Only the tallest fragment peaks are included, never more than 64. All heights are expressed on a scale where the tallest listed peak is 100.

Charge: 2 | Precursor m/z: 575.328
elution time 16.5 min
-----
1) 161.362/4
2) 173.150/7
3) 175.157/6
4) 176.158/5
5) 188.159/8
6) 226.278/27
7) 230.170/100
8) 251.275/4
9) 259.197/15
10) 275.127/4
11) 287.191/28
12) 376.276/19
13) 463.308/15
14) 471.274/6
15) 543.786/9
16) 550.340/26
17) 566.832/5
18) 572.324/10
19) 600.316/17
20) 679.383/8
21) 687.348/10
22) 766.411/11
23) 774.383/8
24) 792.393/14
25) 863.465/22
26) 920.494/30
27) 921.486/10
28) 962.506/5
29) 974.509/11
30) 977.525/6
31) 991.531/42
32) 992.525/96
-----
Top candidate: [TMT6plex]-GPSESSK[TMT6plex]
Posterior probability: 99%
PTMs: a TMT 6/10/11-plex tag on the N-terminus and a TMT 6/10/11-plex tag on K7
Chemical formula: C43[13C]8H86N10[15N]2O17
Theoretical neutral mass: 1148.6443 Da
Explained intensity: 50%
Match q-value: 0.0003
From protein: D-aminoacyl-tRNA deacylase 1 (DTD1, Q8TEA8)
Protein positions: 177-183
Order not fixed by the main ion series: none
Ion assignments: 230.170 -> intact tag | 259.197 -> a1 | 287.191 -> b1 | 376.276 -> y1 | 463.308 -> y2 | 471.274 -> b3 | 550.340 -> y3 | 572.324 -> a4 | 600.316 -> b4 | 679.383 -> y4 | 687.348 -> b5 | 766.411 -> y5 | 774.383 -> b6 | 863.465 -> y6

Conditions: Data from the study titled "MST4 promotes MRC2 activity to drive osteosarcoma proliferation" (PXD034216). Taxon: Homo sapiens. The sample: strain: SaOS-2; material: osteosarcoma cells; tmt mix: MST4 overexpression and empty vector control, three replicates each. Protein cleavage by trypsin. Acquisition details: instrument Orbitrap Fusion, fragmentation HCD.